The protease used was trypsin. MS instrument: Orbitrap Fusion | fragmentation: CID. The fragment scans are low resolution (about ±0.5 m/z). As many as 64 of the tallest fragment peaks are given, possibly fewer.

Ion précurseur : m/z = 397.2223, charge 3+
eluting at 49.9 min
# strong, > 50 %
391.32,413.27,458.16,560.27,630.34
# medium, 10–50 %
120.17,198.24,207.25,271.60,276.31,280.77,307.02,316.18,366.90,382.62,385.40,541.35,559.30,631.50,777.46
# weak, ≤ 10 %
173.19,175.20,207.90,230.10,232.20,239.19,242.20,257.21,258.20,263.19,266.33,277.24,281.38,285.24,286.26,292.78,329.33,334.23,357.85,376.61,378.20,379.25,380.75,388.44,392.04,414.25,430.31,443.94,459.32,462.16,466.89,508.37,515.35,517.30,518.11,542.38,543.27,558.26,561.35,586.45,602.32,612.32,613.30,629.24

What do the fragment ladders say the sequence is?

Precursor: m/z 397.2223; charge: 3+; neutral mass: 1188.645 Da.

Reading from the C-terminal end, the y series starts at water plus a proton (19.018):
y1 175.20: +156.18 = R
y2 276.31: +101.11 = T
y3 413.27: +136.96 = H
y4 560.27: +147.00 = F
Step from the final y ion to the whole peptide (MH+): 629.38 = a gap that this step does not resolve

With a proton (1.007) as the starting point, the b ladder from the N-terminus reads:
b1 329.33: +328.32 = V with the terminal +229.16
b3 559.30: +229.97 = a gap that could be D + D, or E + T, or M + V
b4 630.34: +71.04 = A
b5 777.46: +147.12 = F
How far from the last b ion to MH+ minus water? 394.18 = a gap that this step does not resolve

That gives [TMT6plex]-V<gap 229.97>AFHTR; these steps do not settle the rest.

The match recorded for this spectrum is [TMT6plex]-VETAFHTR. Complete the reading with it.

- ET: calculated 230.090, observed 229.97
Whole peptide: calculated 1188.645 Da, measured 1188.645.

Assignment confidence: very strong, 99%
Explained peaks: 120.17 = F immonium, 175.20 = y1, 207.25 = y3(2+), 271.60 = y4-H2O(2+), 276.31 = y2, 280.77 = y4(2+), 316.18 = y5(2+) or b4(2+), 329.33 = b1, 366.90 = y6(2+), 391.32 = precursor-H2O(3+), 413.27 = y3, 414.25 = y3 M+1, 430.31 = a2, 458.16 = b6(2+) or b2, 508.37 = b7(2+), 541.35 = b3-H2O, 542.38 = b3-H2O M+1, 559.30 = b3, 560.27 = y4, 561.35 = y4 M+1, 612.32 = b4-H2O, 630.34 = b4, 631.50 = b4 M+1, 777.46 = b5